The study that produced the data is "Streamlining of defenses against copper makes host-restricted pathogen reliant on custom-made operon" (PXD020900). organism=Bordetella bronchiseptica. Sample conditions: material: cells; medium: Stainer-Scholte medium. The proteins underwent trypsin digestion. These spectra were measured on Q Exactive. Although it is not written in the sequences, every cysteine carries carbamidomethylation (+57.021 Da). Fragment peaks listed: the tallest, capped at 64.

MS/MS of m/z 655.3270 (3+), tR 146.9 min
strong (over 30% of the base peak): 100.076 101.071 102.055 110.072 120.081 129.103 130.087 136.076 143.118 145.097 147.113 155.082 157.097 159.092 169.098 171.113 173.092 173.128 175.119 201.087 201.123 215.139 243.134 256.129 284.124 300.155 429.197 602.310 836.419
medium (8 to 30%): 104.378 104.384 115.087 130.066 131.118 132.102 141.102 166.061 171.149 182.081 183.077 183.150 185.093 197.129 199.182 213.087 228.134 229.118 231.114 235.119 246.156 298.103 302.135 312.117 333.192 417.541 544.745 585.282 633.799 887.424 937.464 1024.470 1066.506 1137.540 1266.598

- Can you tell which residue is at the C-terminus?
  Arginine [R].

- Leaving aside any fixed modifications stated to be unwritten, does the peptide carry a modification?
  Negative.

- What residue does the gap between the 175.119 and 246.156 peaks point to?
  A difference of 71.037 is observed; it matches alanine (A), residue mass 71.037.

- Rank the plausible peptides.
  1. VGLEADLEAETPHPCVAR: 0.90

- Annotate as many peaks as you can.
  y1 175.12, y2 246.16, y5 602.31, y7 836.42, y8 937.46, y9 1066.51, y10 1137.54, y11 1266.60, y11++ 633.80, b2 157.10, b6 585.28, a2 129.10, AET-H2O internal 284.12, GLE internal 300.16, AET internal 302.14, LEAD internal 429.20, Imm-E 102.06, Imm-H 110.07

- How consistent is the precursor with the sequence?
  Since the calculated m/z is 655.3229, the error works out to +6.2 ppm.

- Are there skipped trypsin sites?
  None.